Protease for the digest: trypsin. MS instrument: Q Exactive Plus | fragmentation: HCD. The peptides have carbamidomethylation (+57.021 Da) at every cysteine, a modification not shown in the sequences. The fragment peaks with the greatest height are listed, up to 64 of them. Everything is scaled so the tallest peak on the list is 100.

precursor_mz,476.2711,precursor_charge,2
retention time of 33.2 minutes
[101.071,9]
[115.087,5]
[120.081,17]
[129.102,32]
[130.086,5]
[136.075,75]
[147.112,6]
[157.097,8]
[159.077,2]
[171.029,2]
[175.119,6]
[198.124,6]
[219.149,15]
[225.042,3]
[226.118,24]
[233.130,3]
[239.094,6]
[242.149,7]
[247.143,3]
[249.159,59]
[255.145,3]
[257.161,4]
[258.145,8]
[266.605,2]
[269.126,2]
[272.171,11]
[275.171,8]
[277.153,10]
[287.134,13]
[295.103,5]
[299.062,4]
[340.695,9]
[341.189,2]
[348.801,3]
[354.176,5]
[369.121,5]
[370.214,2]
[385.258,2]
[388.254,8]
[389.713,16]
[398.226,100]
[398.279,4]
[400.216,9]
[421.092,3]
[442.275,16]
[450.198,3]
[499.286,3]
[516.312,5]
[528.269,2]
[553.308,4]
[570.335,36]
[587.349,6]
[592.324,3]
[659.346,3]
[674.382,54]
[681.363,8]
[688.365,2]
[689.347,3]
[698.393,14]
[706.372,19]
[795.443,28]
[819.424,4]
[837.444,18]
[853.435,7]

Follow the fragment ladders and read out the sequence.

The neutral mass of the precursor (m/z 476.2711, 2+) is 950.528 Da.

y series (read from the C-terminus; start 19.018, water plus a proton):
y1 175.119: +156.101 = R
y2 272.171: +97.052 = P
y3 385.258: +113.087 = L/I
y4 442.275: +57.017 = G
y5 570.335: +128.060 = Q
y6 698.393: +128.058 = Q
y7 795.443: +97.050 = P
MH+ - last y ion: 156.09 = tentatively R, or G + V, order unknown

Result: (156.09 Da)PQQGLPR, incomplete where a mass is shown. L = Leu or Ile.

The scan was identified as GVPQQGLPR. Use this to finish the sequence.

GV accounts for the 156.09 gap (calc. 156.090).
Total: 950.530 Da calculated, 950.528 Da from the precursor.

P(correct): 99%
Peak labels: 175.119 [y1] | 272.171 [y2] | 385.258 [y3] | 442.275 [y4] | 570.335 [y5] | 698.393 [y6] | 795.443 [y7] | 398.226 [y7²⁺] | 157.097 [b2] | 255.145 [y2-NH3] | 553.308 [y5-NH3] | 681.363 [y6-NH3] | 341.189 [y6-NH3²⁺] | 389.713 [y7-NH3²⁺] | 129.102 [a2] | 354.176 [int. PQQ] | 101.071 [immonium Q]